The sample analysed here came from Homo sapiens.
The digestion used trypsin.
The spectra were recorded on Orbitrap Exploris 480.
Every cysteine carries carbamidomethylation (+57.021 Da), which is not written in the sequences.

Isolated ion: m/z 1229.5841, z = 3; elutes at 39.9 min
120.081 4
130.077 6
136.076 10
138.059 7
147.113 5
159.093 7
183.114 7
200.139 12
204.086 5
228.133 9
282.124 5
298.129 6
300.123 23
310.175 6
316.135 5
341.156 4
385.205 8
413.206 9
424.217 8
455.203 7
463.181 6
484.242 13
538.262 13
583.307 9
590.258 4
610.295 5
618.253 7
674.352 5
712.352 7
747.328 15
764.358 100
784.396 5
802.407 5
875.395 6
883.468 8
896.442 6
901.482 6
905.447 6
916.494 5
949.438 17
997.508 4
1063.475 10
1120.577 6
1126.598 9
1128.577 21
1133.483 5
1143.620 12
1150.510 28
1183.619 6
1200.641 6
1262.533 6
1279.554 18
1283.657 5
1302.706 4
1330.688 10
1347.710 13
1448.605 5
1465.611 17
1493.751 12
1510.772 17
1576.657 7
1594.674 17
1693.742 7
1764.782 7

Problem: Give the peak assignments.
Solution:
147.113: y1
310.175: y2
424.217: y3
538.262: y4
764.358: y6
949.438: y8
1063.475: y9
1150.510: y10
1279.554: y11
1594.674: y13
1693.742: y14
1764.782: y15
1143.620: b10
1200.641: b11
1347.710: b12
674.352: b12++
1510.772: b13
905.447: b16++
997.508: b18++
747.328: y6-NH3
875.395: y7-NH3
1133.483: y10-NH3
1262.533: y11-NH3
1448.605: y12-NH3
1576.657: y13-H2O
1126.598: b10-NH3
1183.619: b11-NH3
1330.688: b12-NH3
1493.751: b13-NH3
896.442: b16-H2O++
200.139: int. QV-CO
228.133: int. QV
413.206: int. PSDI
463.181: int. YPSD
484.242: int. PSDIA
583.307: int. PSDIAV
618.253: int. PENNY
120.081: imm. F
136.076: imm. Y
159.093: imm. W

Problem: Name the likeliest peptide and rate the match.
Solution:
  NQVSLTCLVKGFYPSDIAVEWESNGQPENNYK (prob. 98%)

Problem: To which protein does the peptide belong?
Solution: Immunoglobulin gamma-1 heavy chain (P0DOX5), residues 363 to 394; the same sequence is also encoded elsewhere (other genes: 2).

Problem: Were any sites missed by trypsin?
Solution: 1 missed: after K10.

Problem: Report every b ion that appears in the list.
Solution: b10, b11, b12, b13, b16 and b18.